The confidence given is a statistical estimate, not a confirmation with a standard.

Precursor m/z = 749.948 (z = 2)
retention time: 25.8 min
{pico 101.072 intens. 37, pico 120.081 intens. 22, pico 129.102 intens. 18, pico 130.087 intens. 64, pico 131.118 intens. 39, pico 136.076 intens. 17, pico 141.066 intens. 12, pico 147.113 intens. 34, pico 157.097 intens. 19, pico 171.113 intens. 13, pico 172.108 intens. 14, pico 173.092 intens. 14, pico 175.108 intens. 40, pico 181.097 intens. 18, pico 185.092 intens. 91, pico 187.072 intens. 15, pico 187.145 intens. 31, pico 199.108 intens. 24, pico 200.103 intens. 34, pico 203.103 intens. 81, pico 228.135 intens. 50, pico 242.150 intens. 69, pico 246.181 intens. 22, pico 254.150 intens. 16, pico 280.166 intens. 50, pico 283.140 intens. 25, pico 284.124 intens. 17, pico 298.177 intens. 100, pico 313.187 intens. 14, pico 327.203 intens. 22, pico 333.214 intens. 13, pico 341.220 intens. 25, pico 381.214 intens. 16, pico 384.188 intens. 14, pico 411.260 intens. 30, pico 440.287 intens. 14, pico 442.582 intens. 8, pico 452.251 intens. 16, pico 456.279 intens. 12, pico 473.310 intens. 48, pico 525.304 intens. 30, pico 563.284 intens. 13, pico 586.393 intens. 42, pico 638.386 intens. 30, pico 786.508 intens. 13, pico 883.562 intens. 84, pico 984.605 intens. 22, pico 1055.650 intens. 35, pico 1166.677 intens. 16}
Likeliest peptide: TTIQATPTVINLVK
Probability correct: 99%
Elemental formula: C67H119N17O21
Monoisotopic mass: 1497.8766 Da
Backbone bonds with an ion: 9 of 13
Precursor neutral mass: 1497.881 Da
Termini: one end was not made by the enzyme
Residues whose order the peaks leave open: I3-Q4, T8-V9, N11-L12
Assigned peaks: 101.072 is imm Q; 129.102 is y1-H2O; 130.087 is y1-NH3; 147.113 is y1; 171.113 is int(TP-CO); 172.108 is int(QA-CO); 173.092 is int(AT); 175.108 is a2; 181.097 is int(TP-H2O); 185.092 is b2-H2O; 199.108 is int(TP); 200.103 is int(QA); 203.103 is b2; 228.135 is int(IN); 242.150 is int(IQ); 246.181 is y2; 298.177 is b3-H2O; 313.187 is int(IQA); 327.203 is int(VIN); 341.220 is int(INL); 411.260 is int(PTVI); 440.287 is int(VINL); 456.279 is y4-NH3; 473.310 is y4; 525.304 is int(PTVIN); 586.393 is y5; 638.386 is int(PTVINL); 786.508 is y7; 883.562 is y8; 984.605 is y9; 1055.650 is y10; 1166.677 is y11-NH3

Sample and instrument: Protease used: trypsin. Note that the instrument was Q Exactive.